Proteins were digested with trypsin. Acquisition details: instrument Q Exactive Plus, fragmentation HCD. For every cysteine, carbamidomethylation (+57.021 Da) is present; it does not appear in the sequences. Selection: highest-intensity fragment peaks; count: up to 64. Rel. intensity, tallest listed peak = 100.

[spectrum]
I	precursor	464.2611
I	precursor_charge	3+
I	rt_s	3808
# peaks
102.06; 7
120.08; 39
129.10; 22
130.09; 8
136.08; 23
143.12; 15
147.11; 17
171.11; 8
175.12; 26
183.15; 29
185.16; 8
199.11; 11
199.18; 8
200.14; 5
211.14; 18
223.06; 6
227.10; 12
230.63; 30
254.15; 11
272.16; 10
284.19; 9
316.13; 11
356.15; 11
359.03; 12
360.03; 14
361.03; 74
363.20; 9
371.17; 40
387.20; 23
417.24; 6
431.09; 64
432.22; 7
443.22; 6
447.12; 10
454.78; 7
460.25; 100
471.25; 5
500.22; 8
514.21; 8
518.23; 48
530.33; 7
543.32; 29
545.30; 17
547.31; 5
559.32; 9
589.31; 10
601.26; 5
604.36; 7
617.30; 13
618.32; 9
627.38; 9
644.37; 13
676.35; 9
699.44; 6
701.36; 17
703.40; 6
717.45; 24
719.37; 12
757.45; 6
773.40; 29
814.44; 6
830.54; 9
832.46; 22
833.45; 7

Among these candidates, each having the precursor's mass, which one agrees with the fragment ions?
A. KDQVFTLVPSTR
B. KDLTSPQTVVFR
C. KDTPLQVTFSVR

Option A. Matched b and y ions stand at 8 for A, 2 for B and 1 for C.

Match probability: 0.99
Peak labels: 120.08 -> Imm-F; 175.12 -> y1; 227.10 -> b2-NH3; 230.63 -> y4++; 363.20 -> y3; 443.22 -> y4-NH3; 460.25 -> y4; 471.25 -> b4; 559.32 -> y5; 701.36 -> b6-H2O; 719.37 -> b6; 814.44 -> b7-H2O; 832.46 -> b7